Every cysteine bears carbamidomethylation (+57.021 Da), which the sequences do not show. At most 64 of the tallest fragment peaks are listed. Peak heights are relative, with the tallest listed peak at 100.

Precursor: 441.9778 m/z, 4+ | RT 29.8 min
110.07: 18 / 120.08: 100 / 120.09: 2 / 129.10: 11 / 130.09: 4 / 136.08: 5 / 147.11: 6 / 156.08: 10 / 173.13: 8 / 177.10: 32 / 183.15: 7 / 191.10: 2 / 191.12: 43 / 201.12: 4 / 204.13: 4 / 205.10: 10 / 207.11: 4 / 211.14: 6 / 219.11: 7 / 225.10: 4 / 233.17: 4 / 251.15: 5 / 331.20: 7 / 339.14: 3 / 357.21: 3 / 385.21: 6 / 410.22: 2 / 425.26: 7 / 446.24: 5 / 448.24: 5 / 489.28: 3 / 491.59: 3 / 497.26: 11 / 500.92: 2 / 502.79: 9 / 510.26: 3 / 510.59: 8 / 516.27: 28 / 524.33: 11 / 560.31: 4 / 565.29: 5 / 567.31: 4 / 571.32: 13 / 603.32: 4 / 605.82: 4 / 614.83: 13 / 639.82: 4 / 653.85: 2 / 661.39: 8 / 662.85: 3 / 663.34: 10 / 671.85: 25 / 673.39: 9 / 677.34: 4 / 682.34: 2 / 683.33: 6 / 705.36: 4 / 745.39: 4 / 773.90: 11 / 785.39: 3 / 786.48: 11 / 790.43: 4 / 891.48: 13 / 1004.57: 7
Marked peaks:
y1	156.08
y3	425.26
y4	524.33
y5	661.39
y5²⁺	331.20
y6	790.43
y7	891.48
y7²⁺	446.24
y8	1004.57
y8²⁺	502.79
y9²⁺	571.32
y10²⁺	614.83
y10³⁺	410.22
y11²⁺	671.85
y11³⁺	448.24
y12²⁺	745.39
y12³⁺	497.26
y13²⁺	773.90
y13³⁺	516.27
y14³⁺	565.29
b2	219.11
y2-H2O	251.15
y10-H2O²⁺	605.82
y11-H2O²⁺	662.85
y11-NH3²⁺	663.34
a2	191.12
int(FG-CO)	177.10
int(FG)	205.10
int(SH)	225.10
int(NSH)	339.14
Imm-H	110.07
Imm-F	120.08
Proposed peptide: AFGFNSHLTEHVRIH
Confidence in the match: confident, 99%
Elemental formula: C80H117N25O21; Calculated mass: 1763.8856 Da; Precursor mass error: -2.0 ppm; Intensity explained: 74%; Bonds covered: 13 of 14; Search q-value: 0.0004; Neutral mass: 1763.882 Da; Residues the ladder does not order: R13-I14

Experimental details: Sample details: run type: standard; material: synthetic tryptic peptide pool. Instrument: Orbitrap Fusion ETD; fragmentation: HCD. Sample: chemically synthesised peptides.